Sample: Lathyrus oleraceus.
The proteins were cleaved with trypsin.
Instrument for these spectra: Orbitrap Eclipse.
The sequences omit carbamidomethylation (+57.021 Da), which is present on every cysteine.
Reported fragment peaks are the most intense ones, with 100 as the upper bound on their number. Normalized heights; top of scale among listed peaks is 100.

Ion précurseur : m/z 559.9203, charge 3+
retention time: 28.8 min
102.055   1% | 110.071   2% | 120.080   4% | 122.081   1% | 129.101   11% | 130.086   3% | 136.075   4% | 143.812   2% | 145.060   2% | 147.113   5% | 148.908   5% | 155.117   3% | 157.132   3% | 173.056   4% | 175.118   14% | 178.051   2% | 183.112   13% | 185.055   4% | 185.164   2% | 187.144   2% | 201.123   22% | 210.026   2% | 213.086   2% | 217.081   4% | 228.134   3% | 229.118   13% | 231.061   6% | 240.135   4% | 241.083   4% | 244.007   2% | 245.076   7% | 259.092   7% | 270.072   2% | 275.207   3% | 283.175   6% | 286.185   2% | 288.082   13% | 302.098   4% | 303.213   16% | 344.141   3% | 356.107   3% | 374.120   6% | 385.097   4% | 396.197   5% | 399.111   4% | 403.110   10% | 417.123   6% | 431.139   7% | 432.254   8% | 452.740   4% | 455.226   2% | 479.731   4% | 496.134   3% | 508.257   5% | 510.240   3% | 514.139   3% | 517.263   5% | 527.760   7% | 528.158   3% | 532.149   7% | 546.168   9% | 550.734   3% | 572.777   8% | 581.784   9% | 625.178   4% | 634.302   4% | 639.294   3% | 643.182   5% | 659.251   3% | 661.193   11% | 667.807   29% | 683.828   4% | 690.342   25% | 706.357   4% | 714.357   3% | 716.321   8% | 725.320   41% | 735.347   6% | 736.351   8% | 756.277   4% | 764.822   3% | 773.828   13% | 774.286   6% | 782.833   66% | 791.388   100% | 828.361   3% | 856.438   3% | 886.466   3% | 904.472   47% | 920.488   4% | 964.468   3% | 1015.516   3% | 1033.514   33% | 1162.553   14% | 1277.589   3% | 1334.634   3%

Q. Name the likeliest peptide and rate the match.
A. IDDGDEEITEEEKR
Reliability: 0.99
Other possibilities: none close

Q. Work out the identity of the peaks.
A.
m/z 102.055: Imm-E
m/z 145.060: int(DG-CO)
m/z 173.056: int(DG)
m/z 175.118: y1
m/z 201.123: a2
m/z 217.081: int(DE-CO)
m/z 229.118: b2
m/z 231.061: int(DD)
m/z 241.083: int(EE-H2O)
m/z 245.076: int(DE)
m/z 259.092: int(EE)
m/z 286.185: y2-NH3
m/z 288.082: int(DDG)
m/z 302.098: int(GDE)
m/z 303.213: y2
m/z 344.141: b3
m/z 356.107: int(DEE-H2O)
m/z 374.120: int(DEE)
m/z 396.197: y6++
m/z 403.110: int(DDGD)
m/z 417.123: int(DGDE)
m/z 431.139: int(GDEE)
m/z 432.254: y3
m/z 452.740: y7++
m/z 508.257: y8-H2O++
m/z 517.263: y8++
m/z 572.777: y9-H2O++
m/z 581.784: y9++
m/z 639.294: y10++
m/z 667.807: y11++
m/z 690.342: y5
m/z 716.321: y12-H2O++
m/z 725.320: y12++
m/z 773.828: y13-H2O++
m/z 774.286: b7
m/z 782.833: y13++
m/z 791.388: y6
m/z 886.466: y7-H2O
m/z 904.472: y7
m/z 1033.514: y8
m/z 1162.553: y9
m/z 1277.589: y10